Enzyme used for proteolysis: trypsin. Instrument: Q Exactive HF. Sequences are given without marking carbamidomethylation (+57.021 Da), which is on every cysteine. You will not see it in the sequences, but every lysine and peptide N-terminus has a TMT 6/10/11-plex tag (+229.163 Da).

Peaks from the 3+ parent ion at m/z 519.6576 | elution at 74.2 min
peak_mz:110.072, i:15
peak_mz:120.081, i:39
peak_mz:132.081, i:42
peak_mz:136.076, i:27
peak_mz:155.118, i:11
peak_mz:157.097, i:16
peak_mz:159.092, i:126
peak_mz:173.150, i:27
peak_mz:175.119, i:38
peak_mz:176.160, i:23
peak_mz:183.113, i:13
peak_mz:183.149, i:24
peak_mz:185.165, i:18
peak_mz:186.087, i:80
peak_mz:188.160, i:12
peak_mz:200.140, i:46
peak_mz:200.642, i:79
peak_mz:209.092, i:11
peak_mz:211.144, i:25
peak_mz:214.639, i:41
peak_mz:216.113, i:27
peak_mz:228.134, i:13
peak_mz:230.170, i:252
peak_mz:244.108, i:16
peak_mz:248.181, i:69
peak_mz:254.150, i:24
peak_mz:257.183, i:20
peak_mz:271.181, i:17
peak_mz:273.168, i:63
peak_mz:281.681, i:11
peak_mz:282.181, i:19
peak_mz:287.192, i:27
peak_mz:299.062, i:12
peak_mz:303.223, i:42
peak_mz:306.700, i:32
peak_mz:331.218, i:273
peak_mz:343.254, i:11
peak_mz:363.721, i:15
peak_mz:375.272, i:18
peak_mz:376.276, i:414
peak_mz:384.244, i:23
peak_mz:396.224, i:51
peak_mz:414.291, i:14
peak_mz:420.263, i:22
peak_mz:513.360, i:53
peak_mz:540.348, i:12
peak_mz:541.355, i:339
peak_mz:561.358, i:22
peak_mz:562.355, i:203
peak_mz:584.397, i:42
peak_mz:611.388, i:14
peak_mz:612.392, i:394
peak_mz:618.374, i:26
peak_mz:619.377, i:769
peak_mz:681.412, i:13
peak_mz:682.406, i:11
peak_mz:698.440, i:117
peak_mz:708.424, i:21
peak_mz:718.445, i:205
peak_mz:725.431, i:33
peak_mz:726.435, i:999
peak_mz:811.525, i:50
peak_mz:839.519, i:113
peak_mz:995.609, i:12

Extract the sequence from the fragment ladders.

The precursor appears at m/z 519.6576 with charge 3+; its neutral mass is 1555.951 Da.

y series from the C-terminal end, starting value H2O + H+ (19.018):
y1 376.276: +357.258 = K(+229.16)
y2 562.355: +186.079 = W
y3 619.377: +57.022 = G
y4 718.445: +99.068 = V
From the end of the y ladder to the whole peptide (MH+): 838.51 = a gap that this step does not resolve

From a start of one proton (1.007), the b ions read from the N-terminal end:
b1 331.218: +330.211 = T with the terminal +229.16
b3 541.355: +210.137 = maybe L/I + P; order not shown
b4 612.392: +71.037 = A
b5 726.435: +114.043 = N
b6 839.519: +113.084 = L/I
b? 995.609: +156.090 = maybe R, or G + V; order not shown
Beyond the last b ion, up to the whole peptide (MH+, less water): 543.34 = maybe K(+229.16) + W; order not shown

So far the sequence reads T<gap 210.137>ANLVGWK, with masses in place of the unread parts. L = Leu or Ile.

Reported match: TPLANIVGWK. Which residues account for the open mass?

The gap of 210.137 is PL, calculated 210.137.
The whole peptide comes to 1555.949 Da, against 1555.951 measured.

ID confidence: firm
Peak labels: 157.097 int(VG) | 159.092 Imm-W | 183.149 int(PL-CO) | 186.087 int(AN) | 200.140 int(NI-CO) | 211.144 int(PL) | 216.113 int(GW-CO) | 228.134 int(NI) | 230.170 cleaved tag | 244.108 int(GW) | 273.168 y_2-NH3 2+ | 281.681 y_2 2+ | 282.181 int(PLA) | 303.223 a_1 | 331.218 b_1 | 376.276 y_1 | 396.224 int(PLAN) | 513.360 a_3 | 541.355 b_3 | 562.355 y_2 | 584.397 a_4 | 612.392 b_4 | 619.377 y_3 | 698.440 a_5 | 708.424 b_5-H2O | 718.445 y_4 | 726.435 b_5 | 811.525 a_6 | 839.519 b_6 | 995.609 b_8